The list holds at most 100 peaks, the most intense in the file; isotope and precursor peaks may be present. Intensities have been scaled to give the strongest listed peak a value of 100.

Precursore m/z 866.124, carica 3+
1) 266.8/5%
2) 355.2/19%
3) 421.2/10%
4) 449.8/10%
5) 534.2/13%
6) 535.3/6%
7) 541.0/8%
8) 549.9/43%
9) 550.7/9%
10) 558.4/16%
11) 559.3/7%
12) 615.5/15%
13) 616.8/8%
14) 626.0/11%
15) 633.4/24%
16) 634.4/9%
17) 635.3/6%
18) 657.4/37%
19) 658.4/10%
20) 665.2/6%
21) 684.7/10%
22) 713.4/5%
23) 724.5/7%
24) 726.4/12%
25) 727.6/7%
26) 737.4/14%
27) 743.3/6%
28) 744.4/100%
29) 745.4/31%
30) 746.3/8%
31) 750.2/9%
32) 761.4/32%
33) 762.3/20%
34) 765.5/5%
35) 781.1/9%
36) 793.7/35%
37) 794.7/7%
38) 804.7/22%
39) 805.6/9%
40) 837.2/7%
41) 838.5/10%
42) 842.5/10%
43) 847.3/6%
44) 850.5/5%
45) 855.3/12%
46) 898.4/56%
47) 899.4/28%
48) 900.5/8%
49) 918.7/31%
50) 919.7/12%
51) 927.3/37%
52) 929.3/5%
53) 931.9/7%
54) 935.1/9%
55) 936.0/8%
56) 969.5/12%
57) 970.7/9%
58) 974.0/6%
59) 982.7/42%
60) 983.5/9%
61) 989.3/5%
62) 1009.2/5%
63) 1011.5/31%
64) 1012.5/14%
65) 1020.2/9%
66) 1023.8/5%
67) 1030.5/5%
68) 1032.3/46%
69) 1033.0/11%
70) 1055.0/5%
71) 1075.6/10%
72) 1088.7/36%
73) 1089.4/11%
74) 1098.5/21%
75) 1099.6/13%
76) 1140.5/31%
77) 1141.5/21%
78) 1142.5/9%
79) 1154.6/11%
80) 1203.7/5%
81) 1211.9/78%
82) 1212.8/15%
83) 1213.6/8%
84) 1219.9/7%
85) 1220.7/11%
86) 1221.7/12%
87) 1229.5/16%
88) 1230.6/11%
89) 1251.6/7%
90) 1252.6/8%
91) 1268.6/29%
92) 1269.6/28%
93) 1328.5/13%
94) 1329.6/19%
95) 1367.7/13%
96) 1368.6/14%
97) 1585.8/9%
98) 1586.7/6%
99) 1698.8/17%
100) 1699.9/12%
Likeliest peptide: [TMT6plex]-SLQVSPQEMVQEIHQVLMDR, high
PTMs: a TMT 6/10/11-plex tag on the N-terminus
Formula: C108[13C]4H187N30[15N]O35S2
Theoretical neutral mass: 2595.3352 Da
Bonds covered: 16 of 19
From protein: Clustered mitochondria protein homolog (Cluh, Q5SW19)
Residues whose order the peaks leave open: S1-Q3, P6-Q7
Matched peaks: 421.2 = y3 | 449.8 = y7²⁺ | 534.2 = y4 | 535.3 = y4 13C | 549.9 = b8²⁺ | 558.4 = b3 | 559.3 = b3 13C | 633.4 = y5 | 634.4 = y5 13C | 657.4 = b4 | 658.4 = b4 13C | 684.7 = y11²⁺ | 726.4 = b5-H2O | 743.3 = y6-H2O | 744.4 = b5 | 745.4 = b5 13C | 750.2 = y12²⁺ | 761.4 = y6 | 762.3 = y6 13C | 793.7 = b12²⁺ | 898.4 = y7 | 899.4 = y7 13C | 918.7 = b14²⁺ | 927.3 = y15²⁺ | 969.5 = b7 | 982.7 = b15²⁺ | 1011.5 = y8 | 1012.5 = y8 13C | 1020.2 = y17²⁺ | 1032.3 = b16²⁺ | 1088.7 = b17²⁺ | 1098.5 = b8 | 1099.6 = b8 13C | 1140.5 = y9 | 1141.5 = y9 13C | 1154.6 = b18²⁺ | 1211.9 = b19²⁺ | 1229.5 = b9 | 1230.6 = b9 13C | 1251.6 = y10-NH3 | 1268.6 = y10 | 1269.6 = y10 13C | 1328.5 = b10 | 1367.7 = y11 | 1585.8 = b12 | 1586.7 = b12 13C | 1698.8 = b13 | 1699.9 = b13 13C

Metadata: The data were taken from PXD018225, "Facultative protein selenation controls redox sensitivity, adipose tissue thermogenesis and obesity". In terms of species, the sample is from Mus musculus. The sample was digested using trypsin. The mass spectrometer used was LTQ Orbitrap Velos, with CID as the fragmentation method. Fragment masses are of low resolution, good to about 0.5 m/z.